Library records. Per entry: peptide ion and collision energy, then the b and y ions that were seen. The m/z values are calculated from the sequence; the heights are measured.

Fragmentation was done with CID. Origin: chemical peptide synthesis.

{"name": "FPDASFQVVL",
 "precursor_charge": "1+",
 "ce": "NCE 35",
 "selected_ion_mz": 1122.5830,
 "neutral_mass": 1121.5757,
 "mz": [360.155, 431.193, 518.225, 605.366, 665.293, 763.435, 793.352, 878.462, 892.420, 975.515, 991.488],
 "intensity": [10, 40, 30, 10, 60, 20, 190, 50, 650, 20, 1000],
 "assignment": ["b3", "b4", "b5", "y5", "b6", "y7", "b7", "y8", "b8", "y9", "b9"]}

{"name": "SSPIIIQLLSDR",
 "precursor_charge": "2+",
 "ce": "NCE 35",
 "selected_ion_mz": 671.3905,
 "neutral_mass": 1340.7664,
 "mz": [290.146, 377.178, 385.208, 490.262, 498.292, 603.346, 611.376, 627.874, 731.405, 739.435, 844.489, 852.519, 957.573, 965.603, 1052.635, 1070.657, 1167.662],
 "intensity": [114, 1000, 86, 371, 257, 314, 229, 57, 400, 114, 685, 257, 343, 800, 171, 57, 114],
 "assignment": ["y2", "y3", "b4", "y4", "b5", "y5", "b6", "y11^2", "y6", "b7", "y7", "b8", "y8", "b9", "b10", "y9", "b11"]}

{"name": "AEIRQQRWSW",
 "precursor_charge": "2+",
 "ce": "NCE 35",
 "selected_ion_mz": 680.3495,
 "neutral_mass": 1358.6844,
 "mz": [292.129, 441.749, 470.272, 478.208, 534.789, 578.305, 580.310, 598.331, 634.310, 726.389, 762.368, 890.427],
 "intensity": [20, 70, 30, 30, 10, 40, 1000, 10, 20, 20, 20, 50],
 "assignment": ["y2", "b7^2", "b4", "y3", "b8^2", "b9^2", "y8^2", "b5", "y4", "b6", "y5", "y6"]}

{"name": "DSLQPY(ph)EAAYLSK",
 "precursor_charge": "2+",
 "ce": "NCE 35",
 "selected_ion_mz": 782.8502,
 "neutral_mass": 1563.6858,
 "mz": [234.145, 316.150, 347.229, 444.209, 510.292, 561.249, 581.329, 625.279, 652.366, 681.821, 725.337, 913.334, 1055.408, 1121.491, 1218.471, 1249.550, 1331.556],
 "intensity": [10, 60, 40, 130, 40, 70, 30, 260, 40, 70, 20, 10, 20, 1000, 30, 10, 20],
 "assignment": ["y2", "b3", "y3", "b4", "y4", "y9^2", "y5", "y10^2", "y6", "y11^2", "y12^2", "b7", "b9", "y9", "b10", "y10", "b11"]}

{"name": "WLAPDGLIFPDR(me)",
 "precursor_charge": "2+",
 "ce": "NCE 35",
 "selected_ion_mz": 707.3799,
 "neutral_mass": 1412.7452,
 "mz": [300.171, 371.208, 401.214, 473.753, 522.280, 548.283, 557.798, 583.287, 614.340, 640.309, 661.367, 753.393, 774.451, 831.472, 866.477, 946.499, 1013.545, 1043.552, 1114.589, 1225.625],
 "intensity": [120, 190, 60, 10, 1000, 110, 750, 40, 50, 20, 90, 30, 20, 60, 50, 80, 60, 450, 130, 30],
 "assignment": ["b2", "b3", "y3", "y8^2", "y9^2", "y4", "y10^2", "b5", "y11^2", "b6", "y5", "b7", "y6", "y7", "b8", "y8", "b9", "y9", "y10", "b11"]}

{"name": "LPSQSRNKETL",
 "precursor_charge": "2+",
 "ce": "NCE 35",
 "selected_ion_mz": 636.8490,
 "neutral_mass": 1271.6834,
 "mz": [211.144, 233.150, 298.176, 362.192, 426.235, 456.257, 488.265, 490.287, 513.267, 520.778, 531.781, 571.302, 580.307, 604.330, 669.368, 760.431, 783.411, 847.463, 911.506, 975.522, 1040.548, 1062.554, 1159.607],
 "intensity": [30, 30, 20, 20, 20, 100, 30, 30, 40, 380, 280, 710, 1000, 40, 30, 30, 30, 80, 170, 60, 40, 120, 20],
 "assignment": ["b2", "y2", "b3", "y3", "b4", "b8^2", "y8^2", "y4", "b5", "b9^2", "y9^2", "b10^2", "y10^2", "y5", "b6", "y6", "b7", "y7", "b8", "y8", "b9", "y9", "y10"]}